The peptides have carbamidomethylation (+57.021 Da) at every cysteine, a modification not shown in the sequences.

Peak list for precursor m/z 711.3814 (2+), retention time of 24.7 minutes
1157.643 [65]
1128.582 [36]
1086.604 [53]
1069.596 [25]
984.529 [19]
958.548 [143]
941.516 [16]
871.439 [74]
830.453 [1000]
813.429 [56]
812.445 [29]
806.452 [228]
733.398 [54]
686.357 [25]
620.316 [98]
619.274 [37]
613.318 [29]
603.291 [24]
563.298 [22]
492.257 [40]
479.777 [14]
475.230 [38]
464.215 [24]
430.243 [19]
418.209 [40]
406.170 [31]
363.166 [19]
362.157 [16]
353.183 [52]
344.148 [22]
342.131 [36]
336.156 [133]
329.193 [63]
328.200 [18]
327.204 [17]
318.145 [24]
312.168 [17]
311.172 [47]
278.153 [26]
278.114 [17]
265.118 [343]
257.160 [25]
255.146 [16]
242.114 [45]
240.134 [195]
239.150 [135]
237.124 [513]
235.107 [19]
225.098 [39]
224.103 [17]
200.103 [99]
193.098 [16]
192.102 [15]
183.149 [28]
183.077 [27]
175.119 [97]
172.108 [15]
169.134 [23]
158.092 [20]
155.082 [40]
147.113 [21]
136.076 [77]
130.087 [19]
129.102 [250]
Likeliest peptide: TYAQKPIGAGPYR
Certainty: almost certain
Modified residues: none
Formula: C65H100N18O18
Precursor mass error: +1.4 ppm
Bonds covered: 9 of 12
Protein match: Nickel/di-oligopepetide ABC transporter, substrate-binding protein (yntA, B4EXB5)
Residues the ladder does not order: T1-Y2, G10-Y12
Fragment ions: 175.119 [y1]; 492.257 [y4]; 563.298 [y5]; 620.316 [y6]; 733.398 [y7]; 830.453 [y8]; 958.548 [y9]; 479.777 [y9^2+]; 1086.604 [y10]; 1157.643 [y11]; 265.118 [b2]; 336.156 [b3]; 464.215 [b4]; 158.092 [y1-17]; 418.209 [y3-17]; 475.230 [y4-17]; 603.291 [y6-17]; 813.429 [y8-17]; 941.516 [y9-17]; 318.145 [b3-18]; 237.124 [a2]; 155.082 [GP internal]; 172.108 [AQ-28 internal]; 200.103 [AQ internal]; 235.107 [YA internal]; 257.160 [QK internal]; 328.200 [AQK internal]; 363.166 [YAQ internal]; 136.076 [imm. Y]

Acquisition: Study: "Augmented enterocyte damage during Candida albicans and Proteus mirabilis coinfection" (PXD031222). Species listed for the study: Candida albicans and Proteus mirabilis HI4320. Digested with trypsin. Measurements were performed with Q Exactive HF as the instrument.